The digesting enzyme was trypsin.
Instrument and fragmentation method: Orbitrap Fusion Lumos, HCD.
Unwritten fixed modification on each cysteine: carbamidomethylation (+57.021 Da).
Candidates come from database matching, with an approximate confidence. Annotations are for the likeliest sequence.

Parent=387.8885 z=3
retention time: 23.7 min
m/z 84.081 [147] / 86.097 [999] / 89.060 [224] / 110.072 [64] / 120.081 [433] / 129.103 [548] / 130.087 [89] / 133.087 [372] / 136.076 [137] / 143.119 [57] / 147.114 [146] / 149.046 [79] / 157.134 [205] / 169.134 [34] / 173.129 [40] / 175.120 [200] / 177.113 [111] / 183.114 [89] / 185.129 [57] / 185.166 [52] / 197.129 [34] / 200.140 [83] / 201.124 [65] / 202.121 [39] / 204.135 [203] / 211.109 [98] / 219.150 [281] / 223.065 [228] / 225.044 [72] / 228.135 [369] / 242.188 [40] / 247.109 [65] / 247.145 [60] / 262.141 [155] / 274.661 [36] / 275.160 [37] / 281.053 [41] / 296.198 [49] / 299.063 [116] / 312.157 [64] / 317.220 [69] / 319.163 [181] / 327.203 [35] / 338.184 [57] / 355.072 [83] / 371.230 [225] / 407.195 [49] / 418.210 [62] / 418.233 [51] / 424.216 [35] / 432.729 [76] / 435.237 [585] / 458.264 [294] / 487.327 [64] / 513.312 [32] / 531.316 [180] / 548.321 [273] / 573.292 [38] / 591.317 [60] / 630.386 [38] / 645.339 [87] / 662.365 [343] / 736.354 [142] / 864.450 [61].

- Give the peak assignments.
  84.081: immonium K-NH3
86.097: immonium L/I
129.103: y1-H2O
130.087: y1-NH3
136.076: immonium Y
147.114: y1
157.134: a2
185.129: b2
262.141: y2
312.157: int DPV
407.195: int KYD
424.216: y7-NH3 2+
432.729: y7 2+
458.264: y4
573.292: y5
736.354: y6
864.450: y7

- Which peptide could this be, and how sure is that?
  IALKYDPVDK
Est. probability: 99%

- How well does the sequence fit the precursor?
  The error is -0.4 ppm relative to the theoretical m/z of 387.8887.